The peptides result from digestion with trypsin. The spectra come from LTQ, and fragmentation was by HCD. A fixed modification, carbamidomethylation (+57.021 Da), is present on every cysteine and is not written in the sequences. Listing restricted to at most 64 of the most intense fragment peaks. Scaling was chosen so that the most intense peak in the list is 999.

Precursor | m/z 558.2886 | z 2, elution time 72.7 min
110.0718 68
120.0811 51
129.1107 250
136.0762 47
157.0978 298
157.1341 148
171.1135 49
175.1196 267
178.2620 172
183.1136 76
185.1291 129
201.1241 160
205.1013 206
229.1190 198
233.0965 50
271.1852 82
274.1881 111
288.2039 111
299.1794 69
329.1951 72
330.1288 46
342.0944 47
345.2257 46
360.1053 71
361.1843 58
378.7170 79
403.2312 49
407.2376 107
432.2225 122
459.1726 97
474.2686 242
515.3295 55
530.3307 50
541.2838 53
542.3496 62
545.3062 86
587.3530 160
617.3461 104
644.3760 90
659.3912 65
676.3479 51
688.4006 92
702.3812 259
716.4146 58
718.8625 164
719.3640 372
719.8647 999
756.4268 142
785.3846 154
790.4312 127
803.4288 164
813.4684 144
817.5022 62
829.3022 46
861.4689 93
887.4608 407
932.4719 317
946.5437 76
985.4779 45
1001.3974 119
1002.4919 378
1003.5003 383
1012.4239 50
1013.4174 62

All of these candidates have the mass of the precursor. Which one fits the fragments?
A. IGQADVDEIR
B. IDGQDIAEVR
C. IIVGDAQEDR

Candidate B. The b and y ions that match come to 4 for A, 9 for B and 2 for C.

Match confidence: high
Ions assigned:
  887.4608 y8
  1003.5003 y9 13C
  1002.4919 y9
  175.1196 y1
  702.3812 y6
  474.2686 y4
  229.1190 b2
  201.1241 a2
  587.3530 y5
  274.1881 y2
  403.2312 y3
Another precursor seems to contribute: IAEDGTEIIR [z=2] - b2 185.1291, y2 288.2039, y4 530.3307, y6 688.4006, y7 803.4288, y8 932.4719